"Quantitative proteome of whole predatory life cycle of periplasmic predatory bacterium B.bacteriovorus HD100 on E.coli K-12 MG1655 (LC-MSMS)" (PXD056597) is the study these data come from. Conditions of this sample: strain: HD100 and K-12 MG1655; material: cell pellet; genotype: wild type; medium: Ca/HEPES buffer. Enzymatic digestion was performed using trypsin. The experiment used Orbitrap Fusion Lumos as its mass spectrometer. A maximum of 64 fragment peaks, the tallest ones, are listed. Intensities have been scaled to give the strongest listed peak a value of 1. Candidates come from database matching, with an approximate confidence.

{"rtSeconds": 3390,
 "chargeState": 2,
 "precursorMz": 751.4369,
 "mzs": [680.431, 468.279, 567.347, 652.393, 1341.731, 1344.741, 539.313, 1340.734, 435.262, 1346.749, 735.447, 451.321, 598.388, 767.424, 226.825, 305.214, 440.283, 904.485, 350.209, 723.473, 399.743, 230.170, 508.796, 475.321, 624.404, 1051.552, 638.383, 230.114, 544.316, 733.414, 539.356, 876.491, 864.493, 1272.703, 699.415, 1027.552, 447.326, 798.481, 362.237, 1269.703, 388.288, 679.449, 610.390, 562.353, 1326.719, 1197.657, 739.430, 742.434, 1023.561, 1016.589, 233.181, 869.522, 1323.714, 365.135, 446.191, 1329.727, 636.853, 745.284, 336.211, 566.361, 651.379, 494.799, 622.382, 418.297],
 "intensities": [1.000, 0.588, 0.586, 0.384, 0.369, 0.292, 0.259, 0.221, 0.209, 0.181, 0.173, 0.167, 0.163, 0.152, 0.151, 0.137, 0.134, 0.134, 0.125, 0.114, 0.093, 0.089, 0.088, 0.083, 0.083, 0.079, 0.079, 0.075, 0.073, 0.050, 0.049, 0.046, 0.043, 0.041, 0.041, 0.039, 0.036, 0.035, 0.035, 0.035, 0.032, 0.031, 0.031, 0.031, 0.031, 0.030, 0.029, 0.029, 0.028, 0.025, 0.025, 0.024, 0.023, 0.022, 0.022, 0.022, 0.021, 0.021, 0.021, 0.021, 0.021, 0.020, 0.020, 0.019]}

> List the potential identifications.
[+304.2071]-GLYEHFK[+304.2071]
Confidence in the match: confident, 99%

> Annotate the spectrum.
735.447: y3; 451.321: y1; 598.388: y2; 767.424: b4; 305.214: cleaved tag; 904.485: b5; 475.321: b2; 1051.552: b6; 638.383: b3; 876.491: a5; 864.493: y4; 1027.552: y5; 447.326: a2; 362.237: b1; 610.390: a3; 739.430: a4; 742.434: precursor-H2O 2+; 1023.561: a6

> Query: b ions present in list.
b1, b2, b3, b4, b5 and b6.

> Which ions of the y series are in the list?
y1, y2, y3, y4 and y5.